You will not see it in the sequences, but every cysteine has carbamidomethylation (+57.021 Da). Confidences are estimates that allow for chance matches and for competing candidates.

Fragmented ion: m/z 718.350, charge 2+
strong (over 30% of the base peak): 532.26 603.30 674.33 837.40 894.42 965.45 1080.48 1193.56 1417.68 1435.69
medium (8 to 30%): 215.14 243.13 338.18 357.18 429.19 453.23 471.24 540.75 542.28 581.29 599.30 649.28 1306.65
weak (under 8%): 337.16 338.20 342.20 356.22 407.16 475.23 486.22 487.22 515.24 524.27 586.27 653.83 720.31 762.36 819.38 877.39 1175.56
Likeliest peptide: ELIDAGYAAGHYR
Confidence: near certain, 99%
Runners-up: none
Mods: none
Formula: C64H94N18O20
Monoisotopic mass: 1434.6892 Da
Backbone bonds with an ion: 11 of 12
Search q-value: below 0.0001
Protein match: Tetratricopeptide TPR_2 repeat protein (Amuc_1716, B2UMH8)
Protein positions: 125-137
Taxon: Akkermansia muciniphila
Neutral mass: 1434.685 Da
Peak identities: 338.18 = y_2, 475.23 = y_3, 532.26 = y_4, 603.30 = y_5, 674.33 = y_6, 837.40 = y_7, 894.42 = y_8, 965.45 = y_9, 1080.48 = y_10, 540.75 = y_10²⁺, 1193.56 = y_11, 1306.65 = y_12, 653.83 = y_12²⁺, 243.13 = b_2, 356.22 = b_3, 471.24 = b_4, 542.28 = b_5, 599.30 = b_6, 762.36 = b_7, 515.24 = y_4-NH3, 586.27 = y_5-NH3, 877.39 = y_8-NH3, 1175.56 = y_11-H2O, 338.20 = b_3-H2O, 453.23 = b_4-H2O, 524.27 = b_5-H2O, 581.29 = b_6-H2O, 215.14 = a_2, 1435.69 = parent, 337.16 = internal-AAGH, 342.20 = internal-LID, 357.18 = internal-IDAG

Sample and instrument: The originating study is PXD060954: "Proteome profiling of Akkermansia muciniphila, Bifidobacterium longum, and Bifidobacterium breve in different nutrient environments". Source organism: Akkermansia muciniphila ATCC BAA-835. Recorded for this sample: strain: ATCC BAA-835; treatment: monoculture; medium: BHI base medium; material: cell pellet; time: 24 h. Protease used: trypsin. The instrument in this experiment was timsTOF Pro.